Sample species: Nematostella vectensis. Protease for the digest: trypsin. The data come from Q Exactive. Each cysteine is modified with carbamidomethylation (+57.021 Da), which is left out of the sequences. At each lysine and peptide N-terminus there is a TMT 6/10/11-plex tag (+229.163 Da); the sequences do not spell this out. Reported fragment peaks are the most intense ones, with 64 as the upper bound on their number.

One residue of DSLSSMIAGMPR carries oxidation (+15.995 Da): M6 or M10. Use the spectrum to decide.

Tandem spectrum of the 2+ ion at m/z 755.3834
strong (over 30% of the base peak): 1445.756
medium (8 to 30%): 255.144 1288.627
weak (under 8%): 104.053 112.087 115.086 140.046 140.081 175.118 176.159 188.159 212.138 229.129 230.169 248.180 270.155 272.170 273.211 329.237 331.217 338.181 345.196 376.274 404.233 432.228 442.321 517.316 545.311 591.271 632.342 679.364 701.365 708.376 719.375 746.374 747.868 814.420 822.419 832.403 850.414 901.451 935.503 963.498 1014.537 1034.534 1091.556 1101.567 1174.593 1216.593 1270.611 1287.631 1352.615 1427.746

M10 carries the modification: DSLSSMIAGM(+15.99)PR. Ion(s) b6 at 850.414, b7 at 963.498 and b9 at 1091.556: match for M10, no match for M6.

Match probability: 99%
Interpreted peaks: y1 (175.118), y2 (272.170), b1 (345.196), b2 (432.228), b3 (545.311), b4 (632.342), b5 (719.375), b6 (850.414), b7 (963.498), b8 (1034.534), b9 (1091.556), y2-17 (255.144), y8-64 (814.420), y9-64 (901.451), y10-64 (1014.537), y11-64 (1101.567), b5-18 (701.365), b6-18 (832.403), b10-64 (1174.593), a2 (404.233), a3 (517.316), a6 (822.419), a7 (935.503), precursor-18^2+ (746.374), imm(M) (104.053), imm(R-17) (112.087), tag ion (230.169)